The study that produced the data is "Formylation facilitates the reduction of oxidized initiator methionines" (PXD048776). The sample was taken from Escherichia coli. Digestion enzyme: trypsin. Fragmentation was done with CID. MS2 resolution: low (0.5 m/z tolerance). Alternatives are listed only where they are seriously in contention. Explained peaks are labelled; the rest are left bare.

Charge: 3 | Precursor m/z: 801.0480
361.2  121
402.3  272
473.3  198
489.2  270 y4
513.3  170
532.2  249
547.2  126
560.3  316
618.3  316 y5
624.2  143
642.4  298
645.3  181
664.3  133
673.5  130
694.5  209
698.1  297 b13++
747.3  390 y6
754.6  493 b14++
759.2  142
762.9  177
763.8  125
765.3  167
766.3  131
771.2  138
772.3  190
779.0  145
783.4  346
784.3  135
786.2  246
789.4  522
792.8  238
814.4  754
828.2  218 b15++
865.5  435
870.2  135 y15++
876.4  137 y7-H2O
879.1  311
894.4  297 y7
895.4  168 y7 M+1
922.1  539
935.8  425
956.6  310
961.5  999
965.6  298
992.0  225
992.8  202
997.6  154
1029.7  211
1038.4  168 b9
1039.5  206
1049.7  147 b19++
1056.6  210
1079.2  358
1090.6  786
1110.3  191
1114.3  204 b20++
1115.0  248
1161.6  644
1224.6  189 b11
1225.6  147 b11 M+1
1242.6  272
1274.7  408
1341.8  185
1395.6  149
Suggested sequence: SYLNQGDFIGELGLFEEGQER
Certainty: 0.90
Runners-up: none close
Mods: none | Elemental formula: C106H157N27O37 | Monoisotopic mass: 2400.1234 Da | Matched intensity: 21% | Bonds covered: 10 of 20 | Taxon: Escherichia coli | Neutral mass: 2400.122 Da | Cleavage: one end was not made by the enzyme